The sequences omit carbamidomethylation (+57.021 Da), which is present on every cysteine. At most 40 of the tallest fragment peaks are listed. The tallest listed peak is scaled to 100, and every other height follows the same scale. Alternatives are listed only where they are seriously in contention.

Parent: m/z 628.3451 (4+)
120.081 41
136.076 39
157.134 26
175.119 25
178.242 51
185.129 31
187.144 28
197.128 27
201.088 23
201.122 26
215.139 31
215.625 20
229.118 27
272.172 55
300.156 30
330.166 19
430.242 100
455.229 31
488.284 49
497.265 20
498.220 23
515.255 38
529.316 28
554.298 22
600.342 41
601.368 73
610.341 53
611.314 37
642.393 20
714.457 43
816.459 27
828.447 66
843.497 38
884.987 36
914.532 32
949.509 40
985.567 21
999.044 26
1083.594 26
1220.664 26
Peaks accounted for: y1 175.12; y4 430.24; y4 2+ 215.63; y5 529.32; y6 642.39; y9 1083.59; y10 1220.66; y15 2+ 828.45; y16 2+ 884.99; y17 2+ 949.51; y18 2+ 999.04; b2 215.14; b3 330.17; b2-H2O 197.13; a2 187.14; internal-DLA 300.16; imm. F 120.08
Candidate: LTDLAVELGAVAHHFFFLVPTGR
Probability: 99%
Modifications: none
Calculated mass: 2509.3482 Da
Precursor error: +1.2 ppm
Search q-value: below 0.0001
Measured neutral mass: 2509.351 Da
Order not fixed by the main ion series: L1-T2, L4-A5, G9-H13, P20-G22

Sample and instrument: Sample species: Moorella thermoacetica ATCC 39073. The sample: strain: ATCC 39073. Cleavage enzyme: trypsin. How were the spectra acquired? On Orbitrap Fusion Lumos, using HCD.